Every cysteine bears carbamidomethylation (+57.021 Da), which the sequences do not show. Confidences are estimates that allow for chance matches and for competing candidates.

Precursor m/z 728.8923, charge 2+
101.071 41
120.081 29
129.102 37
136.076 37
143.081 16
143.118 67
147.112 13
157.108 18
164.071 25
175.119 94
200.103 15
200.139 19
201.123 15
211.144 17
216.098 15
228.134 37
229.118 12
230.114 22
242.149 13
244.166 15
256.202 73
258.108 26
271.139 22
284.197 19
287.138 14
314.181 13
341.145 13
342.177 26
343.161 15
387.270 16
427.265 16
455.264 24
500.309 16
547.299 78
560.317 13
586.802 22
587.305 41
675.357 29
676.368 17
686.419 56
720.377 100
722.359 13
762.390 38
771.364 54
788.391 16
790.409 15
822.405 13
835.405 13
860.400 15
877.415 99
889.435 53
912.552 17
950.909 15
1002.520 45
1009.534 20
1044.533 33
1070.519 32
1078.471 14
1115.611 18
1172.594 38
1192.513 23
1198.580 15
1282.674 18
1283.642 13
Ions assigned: y1 at 147.112, y2 at 244.166, y7 at 788.391, y8 at 889.435, y9 at 1002.520, y10 at 1115.611, b2 at 143.081, b4 at 271.139, b5 at 342.177, b6 at 455.264, y1-H2O at 129.102, y7-NH3 at 771.364, a5 at 314.181, a6 at 427.265, prec-NH3^2+ at 720.377, internal AAG at 200.103, internal GAL at 242.149, imm(Q) at 101.071
Likeliest peptide: AAAGALITNTNSQPK
Confidence in the match: probable
Modified residues: none
Elemental formula: C61H105N19O22
Calculated mass: 1455.7682 Da
Precursor error: +1.3 ppm
Intensity explained: 29%
Neutral mass: 1455.770 Da

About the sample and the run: Sample details: organism: Synechococcus; treatment: cyanophage infection. The peptides come from proteins digested with trypsin. Data were collected with HCD fragmentation on Q Exactive.